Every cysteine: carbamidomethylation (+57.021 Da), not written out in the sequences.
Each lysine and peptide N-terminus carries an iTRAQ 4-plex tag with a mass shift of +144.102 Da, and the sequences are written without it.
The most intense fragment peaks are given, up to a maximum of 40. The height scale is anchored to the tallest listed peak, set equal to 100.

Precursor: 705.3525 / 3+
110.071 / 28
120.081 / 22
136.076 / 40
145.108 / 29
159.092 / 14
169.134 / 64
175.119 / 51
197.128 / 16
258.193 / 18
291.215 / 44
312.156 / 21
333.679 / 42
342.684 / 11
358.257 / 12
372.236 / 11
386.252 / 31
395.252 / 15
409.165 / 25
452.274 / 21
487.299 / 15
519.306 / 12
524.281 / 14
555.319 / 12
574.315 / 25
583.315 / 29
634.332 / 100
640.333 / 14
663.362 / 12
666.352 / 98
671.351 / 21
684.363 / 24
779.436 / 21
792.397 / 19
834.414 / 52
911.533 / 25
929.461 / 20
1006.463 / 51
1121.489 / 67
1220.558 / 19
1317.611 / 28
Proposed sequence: IHGMTIPVDGDYFTFTR 99%
Mods: only the fixed ones; Theoretical neutral mass: 2113.0424 Da; Share of listed intensity explained: 68%; Bond coverage: 13 of 16; Source protein: Retinal dehydrogenase 2 (Aldh1a2, Q62148); Position in protein: 157-173; Precursor neutral mass: 2113.036 Da
Fragment ions:
110.07	imm H
120.08	imm F
136.08	imm Y
145.11	whole tag
169.13	internal-PV-CO
175.12	y1
197.13	internal-PV
258.19	b1
312.16	internal-PVD
333.68	b5-H2O 2+
342.68	b5 2+
395.25	b2
452.27	b3
524.28	y4
555.32	a4
583.32	b4
666.35	b5-H2O
671.35	y5
684.36	b5
779.44	b6-H2O
834.41	y6
1006.46	y8
1121.49	y9
1220.56	y10
1317.61	y11

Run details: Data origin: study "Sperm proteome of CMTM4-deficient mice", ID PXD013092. organism=Mus musculus. Recorded for this sample: material: sperm; itraq mix: Cmtm4 knockout and wild type. Digest: trypsin. Data acquired on Q Exactive.